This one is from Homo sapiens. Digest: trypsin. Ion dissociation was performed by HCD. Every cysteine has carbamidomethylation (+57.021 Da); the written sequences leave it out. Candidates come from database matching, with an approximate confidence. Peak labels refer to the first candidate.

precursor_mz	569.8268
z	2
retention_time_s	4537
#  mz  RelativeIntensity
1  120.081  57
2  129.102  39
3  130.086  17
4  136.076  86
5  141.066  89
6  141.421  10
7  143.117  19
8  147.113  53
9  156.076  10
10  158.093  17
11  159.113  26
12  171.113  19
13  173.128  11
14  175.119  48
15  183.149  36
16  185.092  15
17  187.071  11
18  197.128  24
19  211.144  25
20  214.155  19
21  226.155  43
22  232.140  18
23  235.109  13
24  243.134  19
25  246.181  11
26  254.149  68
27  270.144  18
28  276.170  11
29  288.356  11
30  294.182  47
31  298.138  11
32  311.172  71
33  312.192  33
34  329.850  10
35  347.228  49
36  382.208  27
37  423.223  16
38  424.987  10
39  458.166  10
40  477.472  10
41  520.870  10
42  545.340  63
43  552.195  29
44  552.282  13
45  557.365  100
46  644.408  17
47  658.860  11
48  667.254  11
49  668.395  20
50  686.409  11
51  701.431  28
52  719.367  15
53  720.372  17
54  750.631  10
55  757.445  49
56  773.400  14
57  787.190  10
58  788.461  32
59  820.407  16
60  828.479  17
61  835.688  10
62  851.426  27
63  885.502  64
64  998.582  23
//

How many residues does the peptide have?
It contains 11 residues.

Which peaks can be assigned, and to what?
147.113 y1
246.181 y2
347.228 y3
557.365 y5
686.409 y6
757.445 y7
828.479 y8
885.502 y9
998.582 y10
141.066 b1
254.149 b2
311.172 b3
382.208 b4
129.102 y1-H2O
130.086 y1-NH3
668.395 y6-H2O
226.155 a2
143.117 int(LG-CO)
171.113 int(LG)
183.149 int(PI-CO)
211.144 int(PI)
294.182 int(PIT-H2O)
298.138 int(AEP)
312.192 int(PIT)

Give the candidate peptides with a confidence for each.
#1 [Carbamyl]-PLGAAEPITVK - 99%

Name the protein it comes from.
ELAV-like protein 3 (ELAVL3, Q14576), residues 191 to 201.

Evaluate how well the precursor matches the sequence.
The calculated m/z equals 569.8270; accordingly, the error equals -0.3 ppm.

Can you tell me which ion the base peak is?
The ion observed at m/z 557.365 is y5. It represents the last 5 residues (PITVK), charge 1+.

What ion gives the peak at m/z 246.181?
That peak, m/z 246.181, is y2: the last 2 residues (VK), charge 1+.